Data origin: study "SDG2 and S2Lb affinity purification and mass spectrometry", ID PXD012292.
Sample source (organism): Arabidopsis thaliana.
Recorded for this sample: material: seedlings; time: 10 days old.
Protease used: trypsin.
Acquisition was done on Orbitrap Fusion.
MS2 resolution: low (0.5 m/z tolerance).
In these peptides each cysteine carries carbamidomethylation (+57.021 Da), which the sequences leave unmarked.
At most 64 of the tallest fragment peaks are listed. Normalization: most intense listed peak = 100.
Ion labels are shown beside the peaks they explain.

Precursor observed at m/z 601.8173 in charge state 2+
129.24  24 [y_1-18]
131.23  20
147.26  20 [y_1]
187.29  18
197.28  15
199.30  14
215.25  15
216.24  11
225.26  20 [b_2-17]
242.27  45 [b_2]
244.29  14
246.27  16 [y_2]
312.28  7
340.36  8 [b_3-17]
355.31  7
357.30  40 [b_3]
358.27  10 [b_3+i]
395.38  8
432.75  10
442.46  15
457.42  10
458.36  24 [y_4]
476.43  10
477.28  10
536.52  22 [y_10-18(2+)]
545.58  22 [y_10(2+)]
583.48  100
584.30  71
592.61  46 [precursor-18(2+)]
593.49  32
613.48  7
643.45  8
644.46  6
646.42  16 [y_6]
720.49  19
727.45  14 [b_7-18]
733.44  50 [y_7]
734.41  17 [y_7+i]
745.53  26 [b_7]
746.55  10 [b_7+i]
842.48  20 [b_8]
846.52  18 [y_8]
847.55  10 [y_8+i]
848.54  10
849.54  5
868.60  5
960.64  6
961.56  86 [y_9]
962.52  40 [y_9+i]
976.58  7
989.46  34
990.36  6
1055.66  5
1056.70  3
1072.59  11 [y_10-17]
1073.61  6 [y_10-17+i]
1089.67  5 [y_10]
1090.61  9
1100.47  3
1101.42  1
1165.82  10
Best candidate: LQDISSTPDVK (prob. 0.99)
Modified residues: none | Molecular formula: C51H87N13O20 | Calculated monoisotopic mass: 1201.6190 Da | Matched intensity: 54% | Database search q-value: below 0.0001 | Measured neutral mass: 1201.620 Da | Residues the ladder does not order: S6-T7